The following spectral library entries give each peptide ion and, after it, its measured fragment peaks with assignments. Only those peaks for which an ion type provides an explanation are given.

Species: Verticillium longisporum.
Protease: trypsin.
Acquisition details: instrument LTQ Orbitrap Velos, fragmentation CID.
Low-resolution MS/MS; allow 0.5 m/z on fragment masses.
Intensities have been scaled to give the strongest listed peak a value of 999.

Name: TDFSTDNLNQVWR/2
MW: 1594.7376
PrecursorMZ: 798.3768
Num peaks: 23
361.38 599 y2
460.39 193 y3
534.22 83 b5-H2O
588.30 87 y4
616.91 120 y10^2+
667.44 77 b6
690.44 264 y11^2+
702.39 452 y5
703.47 49 y5 13C
763.31 78 b7-H2O
780.98 999 b7
782.05 249 b7 13C
815.46 75 y6
876.30 63 b8-H2O
894.34 207 b8
929.62 98 y7
991.26 50 b9-NH3
1118.59 60 b10-H2O
1136.27 239 b10
1145.59 99 y9
1232.55 99 y10
1421.42 104 b12
1422.28 91 b12 13C
Certainty: 99%

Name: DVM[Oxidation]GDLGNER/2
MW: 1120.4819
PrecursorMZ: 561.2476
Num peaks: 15
344.26 46 b3-H2O
362.25 109 b3
418.46 57 y3
445.29 83 y8-H2O^2+
454.34 999 y8^2+
475.33 206 y4
516.41 66 b5-H2O
534.31 132 b5
535.12 62 b5 13C
552.43 705 precursor-H2O^2+
588.46 149 y5
647.44 186 b6
703.42 40 y6
760.40 500 y7
907.42 177 y8
Certainty: 99%